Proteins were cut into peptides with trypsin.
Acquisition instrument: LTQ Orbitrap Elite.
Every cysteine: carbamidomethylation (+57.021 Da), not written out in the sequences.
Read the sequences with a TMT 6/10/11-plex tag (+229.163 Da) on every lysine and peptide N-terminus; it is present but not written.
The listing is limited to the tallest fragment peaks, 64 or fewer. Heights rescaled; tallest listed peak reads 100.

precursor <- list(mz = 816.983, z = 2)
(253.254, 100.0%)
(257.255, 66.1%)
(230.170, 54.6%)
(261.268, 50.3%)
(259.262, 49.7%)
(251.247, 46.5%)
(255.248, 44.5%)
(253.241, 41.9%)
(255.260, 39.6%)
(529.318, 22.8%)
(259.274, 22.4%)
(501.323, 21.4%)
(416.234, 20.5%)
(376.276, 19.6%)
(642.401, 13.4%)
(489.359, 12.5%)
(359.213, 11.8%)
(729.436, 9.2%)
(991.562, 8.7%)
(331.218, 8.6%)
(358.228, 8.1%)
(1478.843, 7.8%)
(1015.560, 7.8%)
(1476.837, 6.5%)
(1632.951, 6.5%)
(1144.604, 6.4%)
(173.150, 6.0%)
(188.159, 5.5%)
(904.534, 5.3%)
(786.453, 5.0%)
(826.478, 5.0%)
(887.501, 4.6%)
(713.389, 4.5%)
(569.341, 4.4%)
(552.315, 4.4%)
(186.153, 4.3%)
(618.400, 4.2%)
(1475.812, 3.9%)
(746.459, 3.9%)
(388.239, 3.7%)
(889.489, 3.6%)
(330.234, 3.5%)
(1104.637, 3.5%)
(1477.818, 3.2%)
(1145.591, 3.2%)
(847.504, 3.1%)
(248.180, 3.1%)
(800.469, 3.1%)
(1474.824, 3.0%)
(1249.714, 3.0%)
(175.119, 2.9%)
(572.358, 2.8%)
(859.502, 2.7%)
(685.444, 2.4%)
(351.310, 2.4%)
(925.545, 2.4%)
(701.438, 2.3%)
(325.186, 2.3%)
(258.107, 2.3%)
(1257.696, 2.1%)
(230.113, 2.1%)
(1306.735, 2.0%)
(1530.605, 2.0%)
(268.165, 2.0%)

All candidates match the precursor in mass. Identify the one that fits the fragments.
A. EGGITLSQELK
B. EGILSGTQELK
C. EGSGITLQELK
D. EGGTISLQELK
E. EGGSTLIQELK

Answer: B
Ion matches (b and y): 11 for A, 18 for B, 10 for C, 10 for D and 10 for E.

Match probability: 99%
Explained peaks:
* 230.170 = tag ion
* 331.218 = a1
* 359.213 = b1
* 376.276 = y1
* 388.239 = a2
* 416.234 = b2
* 489.359 = y2
* 501.323 = a3
* 529.318 = b3
* 618.400 = y3
* 642.401 = b4
* 701.438 = a5
* 729.436 = b5
* 746.459 = y4
* 786.453 = b6
* 847.504 = y5
* 859.502 = a7
* 887.501 = b7
* 904.534 = y6
* 991.562 = y7
* 1015.560 = b8
* 1104.637 = y8
* 1144.604 = b9
* 1257.696 = b10
* 1632.951 = prec